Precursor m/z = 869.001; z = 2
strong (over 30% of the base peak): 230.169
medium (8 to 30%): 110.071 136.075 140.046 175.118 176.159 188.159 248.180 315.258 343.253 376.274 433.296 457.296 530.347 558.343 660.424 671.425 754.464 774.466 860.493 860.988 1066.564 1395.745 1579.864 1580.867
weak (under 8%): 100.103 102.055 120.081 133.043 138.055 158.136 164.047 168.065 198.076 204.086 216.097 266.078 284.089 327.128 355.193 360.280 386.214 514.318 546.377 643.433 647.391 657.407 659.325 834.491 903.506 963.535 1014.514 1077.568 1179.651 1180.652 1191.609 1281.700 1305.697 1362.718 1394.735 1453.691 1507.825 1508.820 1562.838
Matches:
1) (+229.16)-LNTIYENNLGK(+229.16)	0.99
Backbone bonds with an ion: 10 of 10
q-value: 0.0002
Residues whose order the peaks leave open: none
Peaks accounted for: y1 = 376.274, y2 = 433.296, y3 = 546.377, y4 = 660.424, y5 = 774.466, y6 = 903.506, y7 = 1066.564, y8 = 1179.651, y10 = 1394.735, b1 = 343.253, b2 = 457.296, b3 = 558.343, b4 = 671.425, b5 = 834.491, b6 = 963.535, b7 = 1077.568, b8 = 1191.609, a1 = 315.258, a3 = 530.347, a4 = 643.433, precursor-NH3²⁺ = 860.493, immonium E = 102.055, immonium Y = 136.075, whole tag = 230.169

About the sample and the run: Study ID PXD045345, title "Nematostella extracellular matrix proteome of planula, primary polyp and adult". Origin (species): Nematostella vectensis. The sample: material: decellularized mesoglea (extracellular matrix). Digestion protease: trypsin. Data acquired on Q Exactive.